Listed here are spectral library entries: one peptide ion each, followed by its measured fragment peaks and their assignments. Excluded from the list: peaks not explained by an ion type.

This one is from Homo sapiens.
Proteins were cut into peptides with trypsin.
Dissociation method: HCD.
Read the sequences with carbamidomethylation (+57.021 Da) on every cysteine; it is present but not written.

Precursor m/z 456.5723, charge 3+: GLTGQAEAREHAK
101.071 80 imm(Q)
102.054 25 imm(E)
110.071 65 imm(H)
129.103 104 y1-H2O+
130.086 66 y1-NH3+
131.081 25 internal TG-CO
143.118 999 a2+
147.113 153 y1+
159.076 35 internal TG
171.113 216 b2+
186.087 36 internal GQ
218.150 152 y2+
287.136 68 internal TGQ
311.171 23 b4-H2O+
355.210 39 y3+
356.203 36 y6++
358.173 23 internal TGQA
520.274 37 y9++
540.273 43 y10-NH3++
548.779 193 y10++
590.300 43 y11-H2O++
590.797 58 y11-NH3++
599.302 375 y11++
840.436 73 y7+
911.468 135 y8+
Conf.: 99%

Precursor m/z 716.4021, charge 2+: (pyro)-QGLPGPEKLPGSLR
101.071 104 imm(Q)
102.055 68 imm(E)
127.087 77 internal PG-CO
155.081 218 internal PG
158.092 52 y1-NH3+
173.128 150 internal SL-CO
175.119 313 y1+
199.106 57 internal PE-CO
201.123 64 internal SL
227.102 143 internal PE
284.123 73 internal GPE
337.186 45 internal PEK-H2O
355.196 124 internal PEK
379.199 56 b4+
381.176 190 internal PGPE
432.259 50 y4+
450.270 42 y8++
468.282 75 internal PEKL
498.794 193 y9++
509.271 192 internal PGPEK
512.285 91 y5-NH3+
515.255 48 b6-H2O+
527.305 200 y10++
529.308 999 y5+
575.831 674 y11++
622.354 69 internal PGPEKL
642.392 384 y6+
770.485 290 y7+
899.533 110 y8+
903.486 53 b9+
996.582 231 y9+
1053.607 257 y10+
1150.662 82 y11+
Conf.: 98%

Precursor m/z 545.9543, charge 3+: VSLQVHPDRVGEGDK
101.071 278 imm(Q)
110.072 666 imm(H)
129.102 606 y1-H2O+
130.086 249 y1-NH3+
147.113 419 y1+
159.113 345 a2+
173.129 450 internal SL-CO
183.113 114 internal SL-H2O
187.108 385 b2+
201.123 243 internal SL
228.135 102 internal QV
237.135 301 internal VH
242.150 316 internal LQ
282.181 158 b3-H2O+
319.161 125 y3+
329.182 265 internal SLQ
365.194 88 internal QVH
428.251 189 b4+
483.920 218 y13+++
486.741 591 y9++
512.930 211 y14+++
555.270 767 y10++
604.804 294 y11++
605.305 302 y11++ 13C
659.831 296 y12-H2O++
660.324 464 y12-NH3++
668.835 362 y12++
725.377 471 y13++
760.388 291 y7+
768.892 964 y14++
972.475 999 y9+
1109.533 210 y10+
Conf.: 99%